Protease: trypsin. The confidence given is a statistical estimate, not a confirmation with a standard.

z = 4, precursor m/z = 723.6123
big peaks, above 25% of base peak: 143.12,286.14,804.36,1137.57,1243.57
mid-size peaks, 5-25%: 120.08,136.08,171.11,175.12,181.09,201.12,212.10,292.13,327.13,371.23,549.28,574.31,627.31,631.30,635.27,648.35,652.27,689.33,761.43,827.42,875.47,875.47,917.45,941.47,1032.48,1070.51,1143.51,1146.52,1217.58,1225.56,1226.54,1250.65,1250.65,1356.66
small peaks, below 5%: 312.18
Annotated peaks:
- 175.12: y1 +R
- 312.18: y2 +H
- 574.31: y4 +YV
- 689.33: y5 +D
- 804.36: y6 +D
- 917.45: y7 +I
- 1032.48: y8 +D
- 1146.52: y9 +N
- 1243.57: y10 +P
- 1356.66: y11 +L
- 171.11: b2 +GL
- 286.14: b3 +D
- 1225.56: y10-H2O
- 1226.54: y10-NH3
- 143.12: a2
- 201.12: int(VT)
- 212.10: int(PN)
- 327.13: int(PND)
- 549.28: int(PNVTH)
- 648.35: int(PNVTHV)
- 120.08: F immonium
- 136.08: Y immonium
Candidates:
1. GLDIPNVTHVINFDLPNDIDDYVHR - 0.99
PTMs: none
Calculated monoisotopic mass: 2890.4250 Da
Precursor error: -1.7 ppm
Cleavages seen: 12 of 24
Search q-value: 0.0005
Residues the ladder does not order: G1-L2, I4-D14, Y22-V23
Further peaks fit a co-eluting peptide: YQVGDHITGGDIFGTIFENSLLDDHK/4 at m/z 723.60, with b2 292.13, y5 627.31, y8 941.47, y9 1070.51, b11 1143.51, y10 1217.58